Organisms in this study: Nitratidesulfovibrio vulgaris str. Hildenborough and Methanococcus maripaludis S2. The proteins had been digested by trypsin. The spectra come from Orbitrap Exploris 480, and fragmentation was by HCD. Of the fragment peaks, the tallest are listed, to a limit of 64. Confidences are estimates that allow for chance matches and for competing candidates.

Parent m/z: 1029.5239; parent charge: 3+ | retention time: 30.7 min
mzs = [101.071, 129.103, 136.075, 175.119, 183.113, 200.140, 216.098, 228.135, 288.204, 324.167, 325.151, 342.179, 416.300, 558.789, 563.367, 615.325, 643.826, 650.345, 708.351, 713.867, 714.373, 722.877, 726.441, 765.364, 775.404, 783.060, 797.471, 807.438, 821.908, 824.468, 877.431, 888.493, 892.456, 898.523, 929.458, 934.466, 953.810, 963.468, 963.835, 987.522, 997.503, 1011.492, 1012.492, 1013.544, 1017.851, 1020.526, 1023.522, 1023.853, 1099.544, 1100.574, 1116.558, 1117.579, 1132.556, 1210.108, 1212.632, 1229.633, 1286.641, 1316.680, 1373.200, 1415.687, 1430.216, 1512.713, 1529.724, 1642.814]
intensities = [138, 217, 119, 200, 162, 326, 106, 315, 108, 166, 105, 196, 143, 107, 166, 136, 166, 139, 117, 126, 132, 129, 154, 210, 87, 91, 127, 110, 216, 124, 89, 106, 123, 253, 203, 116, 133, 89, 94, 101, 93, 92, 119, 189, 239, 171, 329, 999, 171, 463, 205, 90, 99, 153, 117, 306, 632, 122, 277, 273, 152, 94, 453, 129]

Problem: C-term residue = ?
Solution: Arginine, symbol R.

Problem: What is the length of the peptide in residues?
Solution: 27 residues.

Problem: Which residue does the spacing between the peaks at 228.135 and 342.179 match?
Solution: Gap: 114.044 | Match: asparagine (N) | Residue mass: 114.043

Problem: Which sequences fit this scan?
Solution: {"QVNPTKGVYEISQLNEGESDTAYFKLR": "very high"}

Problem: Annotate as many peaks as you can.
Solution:
101.071  a1
136.075  imm(Y)
175.119  y1
200.140  a2
216.098  internal-SQ
228.135  b2
288.204  y2
324.167  b3-H2O
325.151  b3-NH3
342.179  b3
416.300  y3
558.789  b10++
563.367  y4
615.325  b11++
643.826  y11++
650.345  b12-NH3++
708.351  y12++
713.867  b13-H2O++
714.373  b13-NH3++
722.877  b13++
726.441  y5
765.364  y13++
797.471  y6
807.438  b8-NH3
821.908  y14++
824.468  b8
877.431  y15-NH3++
892.456  b16-NH3++
898.523  y7
953.810  y25+++
987.522  b9
1013.544  y8
1023.522  precursor-H2O+++
1023.853  precursor-NH3+++
1099.544  b10-NH3
1100.574  y9
1116.558  b10
1210.108  y21++
1212.632  b11-NH3
1286.641  y11
1316.680  b12
1373.200  y24++
1415.687  y12
1430.216  y25++
1512.713  y13-NH3
1529.724  y13
1642.814  y14